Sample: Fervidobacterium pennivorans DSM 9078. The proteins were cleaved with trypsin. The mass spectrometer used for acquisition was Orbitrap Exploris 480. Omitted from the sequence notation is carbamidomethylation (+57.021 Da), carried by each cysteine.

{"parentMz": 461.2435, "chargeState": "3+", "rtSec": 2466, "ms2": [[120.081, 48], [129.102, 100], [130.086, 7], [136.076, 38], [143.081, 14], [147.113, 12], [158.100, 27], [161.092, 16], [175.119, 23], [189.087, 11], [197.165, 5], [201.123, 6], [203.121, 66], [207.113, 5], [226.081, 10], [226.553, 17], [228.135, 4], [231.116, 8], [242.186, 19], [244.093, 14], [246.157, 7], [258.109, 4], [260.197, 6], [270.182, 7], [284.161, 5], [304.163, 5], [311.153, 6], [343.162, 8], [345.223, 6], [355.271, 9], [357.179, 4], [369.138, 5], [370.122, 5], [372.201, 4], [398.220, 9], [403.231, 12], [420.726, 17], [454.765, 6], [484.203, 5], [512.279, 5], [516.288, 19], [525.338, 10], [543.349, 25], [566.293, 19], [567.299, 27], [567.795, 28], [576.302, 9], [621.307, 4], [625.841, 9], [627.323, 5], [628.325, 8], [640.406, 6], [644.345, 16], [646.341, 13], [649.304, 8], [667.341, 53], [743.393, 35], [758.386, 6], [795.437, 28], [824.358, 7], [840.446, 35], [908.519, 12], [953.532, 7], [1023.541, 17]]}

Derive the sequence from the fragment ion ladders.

The precursor is at m/z 461.2435, its charge is 3+, and its neutral mass is 1380.709 Da.

From a start of water plus a proton (19.018), the y ions read from the C-terminal end:
y1 175.119: +156.101 = R
y2 304.163: +129.044 = E
y3 403.231: +99.068 = V
y4 566.293: +163.062 = Y
y5 667.341: +101.048 = T
y6 795.437: +128.096 = K
y7 908.519: +113.082 = L/I
y8 1023.541: +115.022 = D
Last y ion to whole peptide (MH+): 358.17 = a gap (residues unknown)

Putting the steps together: <358.17>DLKTYVER. This is not a full sequence. L stands for leucine or isoleucine, which have the same mass.

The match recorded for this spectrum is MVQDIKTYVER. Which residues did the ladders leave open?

MVQ accounts for the 358.17 gap (calc. 358.167).
Its calculated mass is 1380.707 Da, and the precursor gives 1380.709.

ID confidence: 99%
Assignments: {"y1": 175.119, "y2": 304.163, "y3": 403.231, "y4": 566.293, "y5": 667.341, "y6": 795.437, "y6^2": 398.220, "y7": 908.519, "y7^2": 454.765, "y8": 1023.541, "y8^2": 512.279, "y9^2": 576.302, "y10^2": 625.841, "b2": 231.116, "y9-H2O^2": 567.299, "y9-NH3^2": 567.795, "a2": 203.121, "int. VQD": 343.162, "int. QDI": 357.179, "imm. Y": 136.076}
Apparently also in the isolation window: STLKLPPEEQLK, charge 3, m/z 461.60; its peaks: y1 147.113, b2 189.087, y2 260.197, b5 543.349, b6 640.406, y5 646.341, y6 743.393, y7 840.446, y8 953.532